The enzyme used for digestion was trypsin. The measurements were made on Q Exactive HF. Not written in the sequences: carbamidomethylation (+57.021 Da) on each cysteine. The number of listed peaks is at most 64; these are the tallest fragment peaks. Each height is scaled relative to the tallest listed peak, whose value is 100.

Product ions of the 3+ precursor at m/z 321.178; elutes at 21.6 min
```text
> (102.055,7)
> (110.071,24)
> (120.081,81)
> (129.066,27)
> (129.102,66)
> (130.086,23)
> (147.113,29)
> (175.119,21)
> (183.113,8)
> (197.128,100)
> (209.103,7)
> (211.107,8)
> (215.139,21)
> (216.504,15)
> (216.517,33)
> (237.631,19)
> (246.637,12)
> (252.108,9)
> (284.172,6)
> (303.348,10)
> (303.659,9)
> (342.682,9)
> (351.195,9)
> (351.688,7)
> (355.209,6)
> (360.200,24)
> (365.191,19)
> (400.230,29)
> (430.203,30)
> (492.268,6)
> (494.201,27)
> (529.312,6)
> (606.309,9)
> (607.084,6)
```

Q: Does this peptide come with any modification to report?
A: No, none.

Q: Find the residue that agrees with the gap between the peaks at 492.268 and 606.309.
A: Peak-to-peak difference 114.041; matches asparagine (N), residue mass 114.043.

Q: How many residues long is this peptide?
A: Length: 8 residues.

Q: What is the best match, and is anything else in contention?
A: EILNHAHK (0.99)

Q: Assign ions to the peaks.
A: 102.055 is a1, 110.071 is H immonium, 129.102 is y1-H2O, 130.086 is y1-NH3, 147.113 is y1, 215.139 is a2, 246.637 is y4²⁺, 284.172 is y2, 303.659 is y5²⁺, 351.688 is y6-NH3²⁺, 355.209 is y3, 360.200 is y6²⁺, 365.191 is int(LNH), 492.268 is y4, 606.309 is y5

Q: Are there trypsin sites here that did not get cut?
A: None.

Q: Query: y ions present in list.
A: y1, y2, y3, y4, y5 and y6.

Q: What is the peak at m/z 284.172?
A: The peak at m/z 284.172 is y2: the last 2 residues (HK), charge 1+.